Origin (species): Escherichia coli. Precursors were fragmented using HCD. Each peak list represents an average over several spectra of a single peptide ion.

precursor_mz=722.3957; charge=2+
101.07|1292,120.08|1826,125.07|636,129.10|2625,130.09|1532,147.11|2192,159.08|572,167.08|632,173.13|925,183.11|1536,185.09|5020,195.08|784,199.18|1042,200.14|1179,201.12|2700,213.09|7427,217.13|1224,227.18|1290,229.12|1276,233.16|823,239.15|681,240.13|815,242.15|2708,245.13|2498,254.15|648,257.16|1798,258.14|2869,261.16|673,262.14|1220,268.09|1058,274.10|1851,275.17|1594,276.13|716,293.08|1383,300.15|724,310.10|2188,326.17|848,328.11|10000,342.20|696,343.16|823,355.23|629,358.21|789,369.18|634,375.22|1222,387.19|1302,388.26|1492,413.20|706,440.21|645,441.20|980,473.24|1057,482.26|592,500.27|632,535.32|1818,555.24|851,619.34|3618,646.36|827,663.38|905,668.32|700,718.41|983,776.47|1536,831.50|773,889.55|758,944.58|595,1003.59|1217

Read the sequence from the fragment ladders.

The precursor has m/z 722.3957 and charge 2+, which gives a neutral mass of 1442.777 Da.

y series, read from the C-terminus, starting from water plus a proton (19.018):
y1 147.11: +128.09 = K
y2 275.17: +128.06 = Q
y3 388.26: +113.09 = L/I
y4 535.32: +147.06 = F
y5 663.38: +128.06 = Q
y6 776.47: +113.09 = L/I
y7 889.55: +113.08 = L/I
y8 1003.59: +114.04 = N
Subtract the last y ion from the whole peptide (MH+): 440.19 = an unresolved gap

b ions in order from the N-terminus, measured from a proton (1.007):
b2 213.09: +212.08 = a gap consistent with D + P
b3 328.11: +115.02 = D
b4 441.20: +113.09 = L/I
b5 555.24: +114.04 = N
b6 668.32: +113.08 = L/I

Partial sequence: (212.08 Da)DLNLLQFLQK. Each L may be isoleucine.

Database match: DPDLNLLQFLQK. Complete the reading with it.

212.08 Da is DP, whose residues add up to 212.080.
Peptide mass: 1442.777 Da (calculated).

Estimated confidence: 99%
Annotation:
- 328.11: b3
- 213.09: b2
- 185.09: a2
- 258.14: y2-NH3
- 242.15: internal LQ
- 201.12: internal DL-CO
- 129.10: y1-H2O
- 147.11: y1
- 310.10: b3-H2O
- 120.08: F immonium
- 535.32: y4
- 257.16: y2-H2O
- 275.17: y2
- 776.47: y6
- 130.09: y1-NH3
- 388.26: y3
- 101.07: Q immonium
- 227.18: internal LL
- 229.12: internal DL
- 1003.59: y8
- 199.18: internal LL-CO
- 441.20: b4
- 663.38: y5
- 555.24: b5
- 326.17: internal PDL
- 646.36: y5-NH3
- 233.16: internal FL-CO
- 343.16: internal DLN
- 195.08: b2-H2O
- 889.55: y7
- 276.13: internal QF
- 413.20: a4
- 668.32: b6
- 261.16: internal FL
- 440.21: internal PDLN
- 355.23: internal LLQ